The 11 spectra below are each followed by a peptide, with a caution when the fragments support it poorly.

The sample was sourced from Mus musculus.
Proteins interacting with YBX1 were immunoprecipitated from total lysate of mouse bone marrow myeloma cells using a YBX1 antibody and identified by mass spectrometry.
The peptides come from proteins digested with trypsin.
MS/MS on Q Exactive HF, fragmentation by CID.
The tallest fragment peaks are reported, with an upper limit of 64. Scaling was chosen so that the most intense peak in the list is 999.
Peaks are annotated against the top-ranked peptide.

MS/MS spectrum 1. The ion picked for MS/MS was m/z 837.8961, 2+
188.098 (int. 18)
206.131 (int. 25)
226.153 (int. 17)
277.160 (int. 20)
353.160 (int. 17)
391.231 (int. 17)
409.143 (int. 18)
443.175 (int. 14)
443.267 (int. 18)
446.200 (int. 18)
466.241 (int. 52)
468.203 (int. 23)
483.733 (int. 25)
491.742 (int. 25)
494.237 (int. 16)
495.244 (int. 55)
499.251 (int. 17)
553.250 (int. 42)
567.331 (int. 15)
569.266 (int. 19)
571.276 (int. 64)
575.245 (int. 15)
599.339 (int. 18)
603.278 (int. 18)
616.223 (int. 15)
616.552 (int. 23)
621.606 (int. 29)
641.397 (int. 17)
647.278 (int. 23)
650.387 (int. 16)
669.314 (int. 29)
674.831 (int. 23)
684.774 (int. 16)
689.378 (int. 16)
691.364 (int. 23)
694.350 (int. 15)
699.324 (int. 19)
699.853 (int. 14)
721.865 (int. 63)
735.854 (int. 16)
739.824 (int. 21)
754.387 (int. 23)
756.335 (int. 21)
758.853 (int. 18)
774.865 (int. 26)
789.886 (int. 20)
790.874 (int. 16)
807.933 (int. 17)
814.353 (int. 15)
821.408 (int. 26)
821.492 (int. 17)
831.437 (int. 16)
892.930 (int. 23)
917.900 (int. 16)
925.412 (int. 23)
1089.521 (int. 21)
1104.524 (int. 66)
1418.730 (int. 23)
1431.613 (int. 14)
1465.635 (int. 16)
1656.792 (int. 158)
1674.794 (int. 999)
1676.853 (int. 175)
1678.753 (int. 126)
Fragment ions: -
Call: no reliable match

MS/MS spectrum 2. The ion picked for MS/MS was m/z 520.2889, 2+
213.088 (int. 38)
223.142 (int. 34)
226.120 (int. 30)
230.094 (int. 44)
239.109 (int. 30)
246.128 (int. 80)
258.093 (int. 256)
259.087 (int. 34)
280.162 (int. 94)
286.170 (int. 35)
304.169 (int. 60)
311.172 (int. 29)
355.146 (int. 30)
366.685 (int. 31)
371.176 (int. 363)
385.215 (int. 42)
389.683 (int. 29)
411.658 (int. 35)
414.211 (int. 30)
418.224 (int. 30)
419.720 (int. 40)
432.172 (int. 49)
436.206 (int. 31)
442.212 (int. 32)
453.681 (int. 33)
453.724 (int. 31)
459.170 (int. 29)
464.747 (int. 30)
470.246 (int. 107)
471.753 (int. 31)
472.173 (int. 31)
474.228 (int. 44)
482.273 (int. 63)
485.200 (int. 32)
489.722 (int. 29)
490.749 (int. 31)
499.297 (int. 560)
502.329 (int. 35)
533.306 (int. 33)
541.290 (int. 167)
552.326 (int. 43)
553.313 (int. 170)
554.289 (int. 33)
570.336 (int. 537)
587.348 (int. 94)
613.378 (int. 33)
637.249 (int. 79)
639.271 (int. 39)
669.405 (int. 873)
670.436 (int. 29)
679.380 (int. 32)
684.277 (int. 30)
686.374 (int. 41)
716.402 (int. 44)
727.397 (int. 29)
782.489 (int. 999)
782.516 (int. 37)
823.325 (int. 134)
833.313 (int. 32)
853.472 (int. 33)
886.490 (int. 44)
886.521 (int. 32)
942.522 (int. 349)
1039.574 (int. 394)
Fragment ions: 499.30 -> y5+, 570.34 -> y6+ +A, 669.41 -> y7+ +V, 782.49 -> y8+ +L, 942.52 -> y9+ +C(cam), 258.09 -> b2+ +PC(cam), 371.18 -> b3+ +L, 470.25 -> b4+ +V, 541.29 -> b5+ +A, 385.22 -> y4-NH3+, 482.27 -> y5-NH3+, 553.31 -> y6-NH3+, 230.09 -> a2+, 1039.57 -> parent+
Call: PC(cam)LVAPVAGR (firm, 99%)
Backbone bonds with an ion: 5 of 9; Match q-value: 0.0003; Stretches of unproven order: P6-R10

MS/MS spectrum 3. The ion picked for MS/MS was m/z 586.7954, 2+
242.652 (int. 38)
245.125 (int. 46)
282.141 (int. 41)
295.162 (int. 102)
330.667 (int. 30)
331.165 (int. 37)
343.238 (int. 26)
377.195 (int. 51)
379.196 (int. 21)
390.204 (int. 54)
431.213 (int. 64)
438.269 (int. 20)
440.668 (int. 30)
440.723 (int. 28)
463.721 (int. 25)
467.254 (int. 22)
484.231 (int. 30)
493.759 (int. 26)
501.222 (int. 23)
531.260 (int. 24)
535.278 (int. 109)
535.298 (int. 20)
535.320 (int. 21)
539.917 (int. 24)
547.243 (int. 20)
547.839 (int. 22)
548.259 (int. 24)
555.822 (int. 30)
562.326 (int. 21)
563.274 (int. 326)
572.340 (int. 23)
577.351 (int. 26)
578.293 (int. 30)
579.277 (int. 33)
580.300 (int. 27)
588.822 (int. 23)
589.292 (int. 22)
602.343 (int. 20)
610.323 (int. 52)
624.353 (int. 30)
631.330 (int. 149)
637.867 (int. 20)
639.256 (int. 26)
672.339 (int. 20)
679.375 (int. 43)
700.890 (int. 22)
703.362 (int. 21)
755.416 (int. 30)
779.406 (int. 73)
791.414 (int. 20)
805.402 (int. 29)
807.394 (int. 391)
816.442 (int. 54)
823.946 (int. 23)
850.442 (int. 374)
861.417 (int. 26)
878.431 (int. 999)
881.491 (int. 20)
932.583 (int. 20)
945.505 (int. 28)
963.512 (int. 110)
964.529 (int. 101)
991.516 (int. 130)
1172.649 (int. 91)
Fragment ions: 295.16 -> y2+ +LY, 610.32 -> y5+ +PFA, 377.20 -> b2+ +(cam)-RY, 563.27 -> b3+ +W, 330.67 -> b4++ +P, 807.39 -> b5+ +F, 878.43 -> b6+ +A, 991.52 -> b7+ +L, 535.28 -> a3+, 850.44 -> a6+
Call: (cam)-RYWPFALY (fair, 70%)

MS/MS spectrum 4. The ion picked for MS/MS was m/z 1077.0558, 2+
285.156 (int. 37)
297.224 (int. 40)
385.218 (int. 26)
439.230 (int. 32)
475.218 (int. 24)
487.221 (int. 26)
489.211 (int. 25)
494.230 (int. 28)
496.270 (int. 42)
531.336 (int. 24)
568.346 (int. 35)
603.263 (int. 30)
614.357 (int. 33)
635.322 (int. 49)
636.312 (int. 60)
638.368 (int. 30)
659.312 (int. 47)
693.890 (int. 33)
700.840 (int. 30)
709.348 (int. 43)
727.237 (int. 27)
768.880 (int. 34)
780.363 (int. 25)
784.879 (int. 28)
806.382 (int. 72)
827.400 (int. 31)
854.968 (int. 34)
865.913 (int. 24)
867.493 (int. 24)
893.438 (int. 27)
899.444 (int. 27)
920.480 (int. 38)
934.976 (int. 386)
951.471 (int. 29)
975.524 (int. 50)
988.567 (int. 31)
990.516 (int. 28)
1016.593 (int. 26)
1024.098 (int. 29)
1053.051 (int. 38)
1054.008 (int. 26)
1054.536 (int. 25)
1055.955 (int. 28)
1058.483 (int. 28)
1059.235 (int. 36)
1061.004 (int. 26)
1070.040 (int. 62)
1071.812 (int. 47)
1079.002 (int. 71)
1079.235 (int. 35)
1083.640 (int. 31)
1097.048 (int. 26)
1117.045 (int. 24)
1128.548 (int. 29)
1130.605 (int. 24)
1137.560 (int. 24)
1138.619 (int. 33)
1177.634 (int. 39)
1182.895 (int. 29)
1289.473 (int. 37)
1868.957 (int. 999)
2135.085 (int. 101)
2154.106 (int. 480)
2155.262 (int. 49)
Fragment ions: 975.52 -> y8+, 1177.63 -> y10+ +TT, 1868.96 -> y17+, 934.98 -> y17++, 285.16 -> b2+ +(cam)-LN, 439.23 -> b4+ +PG, 659.31 -> b6+ +GY, 806.38 -> b7+ +F, 635.32 -> internal PGGYFI
Call: (cam)-LNPGGYFIGTTPNSFELIR (tentative, 40%)

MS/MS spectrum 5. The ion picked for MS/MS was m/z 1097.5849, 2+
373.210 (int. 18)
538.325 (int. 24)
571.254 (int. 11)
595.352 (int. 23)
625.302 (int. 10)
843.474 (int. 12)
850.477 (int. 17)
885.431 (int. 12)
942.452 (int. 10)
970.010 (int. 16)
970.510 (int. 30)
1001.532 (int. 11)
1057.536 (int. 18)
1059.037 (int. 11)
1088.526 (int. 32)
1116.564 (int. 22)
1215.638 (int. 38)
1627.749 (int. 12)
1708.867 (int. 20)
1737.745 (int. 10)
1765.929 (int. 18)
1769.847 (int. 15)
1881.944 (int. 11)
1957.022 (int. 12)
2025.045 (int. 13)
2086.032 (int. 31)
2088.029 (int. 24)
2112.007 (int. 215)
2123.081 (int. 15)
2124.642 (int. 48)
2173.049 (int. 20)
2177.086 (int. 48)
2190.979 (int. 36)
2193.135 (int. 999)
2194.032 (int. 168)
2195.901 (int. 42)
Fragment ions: 843.47 -> y8+, 1001.53 -> y10+ +GT, 1116.56 -> y11+ +N(deam), 1215.64 -> y12+ +V, 970.01 -> y19++, 2123.08 -> y21+ +PS, 850.48 -> b9+, 970.51 -> y19++ iso1
Call: APSPGDVLLEVN(deam)GTPVSGLTNR (good, 90%)
Backbone bonds with an ion: 7 of 21; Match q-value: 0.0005; Stretches of unproven order: P2-S3, P4-L9, G13-T14, P15-R22

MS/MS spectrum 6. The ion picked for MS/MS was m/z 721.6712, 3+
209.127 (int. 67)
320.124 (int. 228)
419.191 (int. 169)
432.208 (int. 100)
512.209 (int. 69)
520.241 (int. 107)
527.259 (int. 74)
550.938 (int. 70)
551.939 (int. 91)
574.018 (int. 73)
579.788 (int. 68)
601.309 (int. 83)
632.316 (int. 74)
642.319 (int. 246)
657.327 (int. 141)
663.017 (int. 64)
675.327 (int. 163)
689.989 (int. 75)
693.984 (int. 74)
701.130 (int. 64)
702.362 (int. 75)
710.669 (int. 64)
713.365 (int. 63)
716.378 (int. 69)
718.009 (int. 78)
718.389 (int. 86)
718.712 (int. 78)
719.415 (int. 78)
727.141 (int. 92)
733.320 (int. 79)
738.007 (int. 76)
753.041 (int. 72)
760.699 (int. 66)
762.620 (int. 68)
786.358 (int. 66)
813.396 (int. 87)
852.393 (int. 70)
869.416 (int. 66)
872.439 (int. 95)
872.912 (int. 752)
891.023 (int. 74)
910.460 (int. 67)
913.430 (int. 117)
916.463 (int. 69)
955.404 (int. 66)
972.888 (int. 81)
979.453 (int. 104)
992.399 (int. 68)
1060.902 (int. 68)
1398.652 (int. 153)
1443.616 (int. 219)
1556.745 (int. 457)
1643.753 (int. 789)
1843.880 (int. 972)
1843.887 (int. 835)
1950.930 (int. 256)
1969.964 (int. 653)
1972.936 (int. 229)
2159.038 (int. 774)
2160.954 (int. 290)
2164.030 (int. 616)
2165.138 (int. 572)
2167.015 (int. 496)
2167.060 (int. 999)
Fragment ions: 642.32 -> y13++, 1398.65 -> y14+ +D, 1556.75 -> y16+ +SA, 1643.75 -> y17+ +S, 872.91 -> y18++ +T, 1843.88 -> y19+ +V, 320.12 -> b2+ +TW(diox), 419.19 -> b3+ +V, 520.24 -> b4+ +T, 716.38 -> y8-H2O+, 813.40 -> y17-H2O++, 913.43 -> y19-H2O++
Call: TW(diox)VTSSADPVSEHGGSTSAVR (tentative, 40%)

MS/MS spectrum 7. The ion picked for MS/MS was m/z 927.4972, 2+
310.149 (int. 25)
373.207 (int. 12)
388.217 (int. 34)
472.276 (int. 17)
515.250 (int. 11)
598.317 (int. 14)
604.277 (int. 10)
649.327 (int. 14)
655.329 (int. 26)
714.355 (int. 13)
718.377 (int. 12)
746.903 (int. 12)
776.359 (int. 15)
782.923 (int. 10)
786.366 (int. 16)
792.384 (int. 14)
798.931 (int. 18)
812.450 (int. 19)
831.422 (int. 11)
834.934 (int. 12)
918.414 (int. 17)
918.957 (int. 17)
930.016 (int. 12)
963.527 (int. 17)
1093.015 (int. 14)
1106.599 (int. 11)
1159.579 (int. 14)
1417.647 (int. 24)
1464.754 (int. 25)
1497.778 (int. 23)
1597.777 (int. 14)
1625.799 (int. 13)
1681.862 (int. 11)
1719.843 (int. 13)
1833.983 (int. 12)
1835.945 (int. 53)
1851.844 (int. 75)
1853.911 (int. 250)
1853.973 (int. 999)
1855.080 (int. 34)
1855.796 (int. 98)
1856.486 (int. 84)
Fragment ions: 388.22 -> y4+, 792.38 -> y7+ +FQE, 963.53 -> b9+, 1853.97 -> parent+
Call: HIGNDIVTIVFQEPGSK (tentative, 55%)

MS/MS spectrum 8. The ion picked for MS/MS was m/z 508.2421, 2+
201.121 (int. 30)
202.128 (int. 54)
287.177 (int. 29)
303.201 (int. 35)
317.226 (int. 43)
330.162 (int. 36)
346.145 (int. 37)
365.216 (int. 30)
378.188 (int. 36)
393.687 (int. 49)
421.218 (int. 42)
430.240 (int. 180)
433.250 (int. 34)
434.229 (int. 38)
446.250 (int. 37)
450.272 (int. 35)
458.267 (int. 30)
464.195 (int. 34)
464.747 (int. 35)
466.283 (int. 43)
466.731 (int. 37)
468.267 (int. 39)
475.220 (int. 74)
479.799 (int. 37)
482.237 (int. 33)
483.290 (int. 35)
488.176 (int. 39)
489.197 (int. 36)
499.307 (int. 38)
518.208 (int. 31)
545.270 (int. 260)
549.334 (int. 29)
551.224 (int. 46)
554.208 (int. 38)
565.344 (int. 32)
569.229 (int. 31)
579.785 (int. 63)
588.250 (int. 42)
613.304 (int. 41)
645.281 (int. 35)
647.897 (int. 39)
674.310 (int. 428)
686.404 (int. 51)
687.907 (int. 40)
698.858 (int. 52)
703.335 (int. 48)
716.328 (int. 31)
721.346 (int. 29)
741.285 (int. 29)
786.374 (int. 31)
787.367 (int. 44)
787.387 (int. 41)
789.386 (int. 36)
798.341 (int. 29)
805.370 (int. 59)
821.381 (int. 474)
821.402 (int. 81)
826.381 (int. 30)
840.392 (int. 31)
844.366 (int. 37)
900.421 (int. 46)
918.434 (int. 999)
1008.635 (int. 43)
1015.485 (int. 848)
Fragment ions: 430.24 -> y4+, 545.27 -> y5+ +D, 674.31 -> y6+ +E, 821.38 -> y7+ +F, 918.43 -> y8+ +P, 900.42 -> y8-H2O+, 1015.49 -> parent+, 489.20 -> internal PFED
Call: PPFEDGTPR (firm, 99%)
Backbone bonds with an ion: 5 of 8; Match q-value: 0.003; Stretches of unproven order: G6-R9

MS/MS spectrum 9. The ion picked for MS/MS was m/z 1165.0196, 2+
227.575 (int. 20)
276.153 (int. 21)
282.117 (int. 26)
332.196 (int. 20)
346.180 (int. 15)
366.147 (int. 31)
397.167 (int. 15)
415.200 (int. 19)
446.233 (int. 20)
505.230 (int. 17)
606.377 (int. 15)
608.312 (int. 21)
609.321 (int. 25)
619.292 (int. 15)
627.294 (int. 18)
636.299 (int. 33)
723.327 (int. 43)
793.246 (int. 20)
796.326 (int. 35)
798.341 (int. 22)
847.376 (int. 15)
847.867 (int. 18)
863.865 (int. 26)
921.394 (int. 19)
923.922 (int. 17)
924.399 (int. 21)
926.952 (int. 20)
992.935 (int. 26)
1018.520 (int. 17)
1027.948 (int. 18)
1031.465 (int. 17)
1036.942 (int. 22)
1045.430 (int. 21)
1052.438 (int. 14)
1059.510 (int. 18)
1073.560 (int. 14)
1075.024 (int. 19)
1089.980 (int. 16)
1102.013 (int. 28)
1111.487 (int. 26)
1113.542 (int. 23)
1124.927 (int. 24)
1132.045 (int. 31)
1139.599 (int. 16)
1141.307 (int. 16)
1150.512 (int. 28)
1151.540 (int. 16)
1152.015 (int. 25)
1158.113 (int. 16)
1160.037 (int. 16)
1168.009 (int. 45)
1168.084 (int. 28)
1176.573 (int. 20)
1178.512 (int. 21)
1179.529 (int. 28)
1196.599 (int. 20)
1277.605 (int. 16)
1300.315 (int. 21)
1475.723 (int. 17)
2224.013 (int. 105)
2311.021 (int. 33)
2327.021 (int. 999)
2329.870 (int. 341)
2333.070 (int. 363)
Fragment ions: 276.15 -> y2+ +EK, 796.33 -> y6+, 924.40 -> y7+ +Q, 1052.44 -> y8+ +Q, 847.38 -> y14++, 992.94 -> y17++ +SGF, 636.30 -> b6+, 723.33 -> b7+ +S
Call: (cam)-SLSSGFSPEEAQQQDEEFEK (tentative, 40%)

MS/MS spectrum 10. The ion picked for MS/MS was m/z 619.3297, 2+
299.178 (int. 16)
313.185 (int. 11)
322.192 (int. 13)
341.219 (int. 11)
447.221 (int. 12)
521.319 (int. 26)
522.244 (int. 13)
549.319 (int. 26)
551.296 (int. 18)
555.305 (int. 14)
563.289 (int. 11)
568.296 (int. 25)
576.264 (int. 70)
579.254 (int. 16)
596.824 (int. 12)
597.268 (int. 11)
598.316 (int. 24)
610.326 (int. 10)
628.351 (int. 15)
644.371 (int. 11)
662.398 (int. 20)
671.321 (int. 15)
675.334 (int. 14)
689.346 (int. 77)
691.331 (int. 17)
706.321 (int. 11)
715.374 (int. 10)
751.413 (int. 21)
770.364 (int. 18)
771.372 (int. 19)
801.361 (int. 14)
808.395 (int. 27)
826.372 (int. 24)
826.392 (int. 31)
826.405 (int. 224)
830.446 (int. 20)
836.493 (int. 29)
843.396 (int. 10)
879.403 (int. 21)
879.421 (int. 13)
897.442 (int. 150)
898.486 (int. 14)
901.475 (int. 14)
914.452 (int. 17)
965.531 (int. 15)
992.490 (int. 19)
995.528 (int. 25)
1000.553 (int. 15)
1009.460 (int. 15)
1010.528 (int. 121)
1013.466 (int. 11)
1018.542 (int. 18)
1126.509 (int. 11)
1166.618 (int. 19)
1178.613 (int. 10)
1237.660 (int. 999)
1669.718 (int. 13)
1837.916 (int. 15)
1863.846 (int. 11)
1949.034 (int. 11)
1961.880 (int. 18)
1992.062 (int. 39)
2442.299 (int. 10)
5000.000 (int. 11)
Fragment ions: 447.22 -> y3+ +E(me)ER, 576.26 -> y4+ +E, 689.35 -> y5+ +L, 826.41 -> y6+ +H, 897.44 -> y7+ +A, 1010.53 -> y8+ +L, 555.31 -> y9++ +V, 1166.62 -> y10+ +G, 341.22 -> b4+, 549.32 -> b6+ +AH, 662.40 -> b7+ +L, 808.40 -> y6-H2O+, 521.32 -> a6+, 610.33 -> parent-H2O++, 1237.66 -> parent+
Call: AGVLAHLEE(me)ER (tentative, 40%); AGVLAHLEEE(me)R (tentative, 40%)
These differ only in where the modification sits.

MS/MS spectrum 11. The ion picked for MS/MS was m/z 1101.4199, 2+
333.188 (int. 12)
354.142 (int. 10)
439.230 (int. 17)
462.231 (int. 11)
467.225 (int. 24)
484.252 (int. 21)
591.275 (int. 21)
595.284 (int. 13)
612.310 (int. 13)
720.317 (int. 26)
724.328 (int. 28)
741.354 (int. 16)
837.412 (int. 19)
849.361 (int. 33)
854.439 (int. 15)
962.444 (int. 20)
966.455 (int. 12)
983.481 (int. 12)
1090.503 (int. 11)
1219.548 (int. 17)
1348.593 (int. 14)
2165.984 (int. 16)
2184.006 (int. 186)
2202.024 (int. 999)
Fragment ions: -
Call: C(cam)SQEC(cam)AN(-nh3)IYGSYQC(cam)YC(cam)R (speculative, 15%); C(cam)SQ(-nh3)EC(cam)ANIYGSYQC(cam)YC(cam)R (speculative, 10%); C(cam)SQEC(cam)ANIYGSYQ(-nh3)C(cam)YC(cam)R (speculative, 10%)
These differ only in where the modification sits.